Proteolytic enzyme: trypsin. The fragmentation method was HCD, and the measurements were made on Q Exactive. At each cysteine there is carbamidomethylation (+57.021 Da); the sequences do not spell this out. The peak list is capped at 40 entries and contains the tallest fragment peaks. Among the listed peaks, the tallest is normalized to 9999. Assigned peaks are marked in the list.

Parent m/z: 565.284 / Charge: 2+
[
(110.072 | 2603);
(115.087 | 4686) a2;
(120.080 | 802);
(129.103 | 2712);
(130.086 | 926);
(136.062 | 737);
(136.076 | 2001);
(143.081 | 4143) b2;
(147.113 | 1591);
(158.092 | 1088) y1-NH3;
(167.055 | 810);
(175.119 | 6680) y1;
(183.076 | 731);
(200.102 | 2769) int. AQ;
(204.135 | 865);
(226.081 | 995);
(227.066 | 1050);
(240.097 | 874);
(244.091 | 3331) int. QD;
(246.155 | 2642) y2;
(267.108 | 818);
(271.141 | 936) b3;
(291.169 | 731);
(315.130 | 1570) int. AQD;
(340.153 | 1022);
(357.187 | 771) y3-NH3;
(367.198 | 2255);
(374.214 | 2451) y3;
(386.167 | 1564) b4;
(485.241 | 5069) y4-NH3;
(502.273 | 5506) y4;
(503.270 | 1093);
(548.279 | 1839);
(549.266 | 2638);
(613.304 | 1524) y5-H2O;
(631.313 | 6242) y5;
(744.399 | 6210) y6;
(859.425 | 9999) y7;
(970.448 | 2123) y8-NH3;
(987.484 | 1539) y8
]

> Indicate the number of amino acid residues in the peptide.
A total of 10 residues.

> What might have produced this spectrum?
AAQDLEQQAR
Conf.: near certain
Could also be: n/a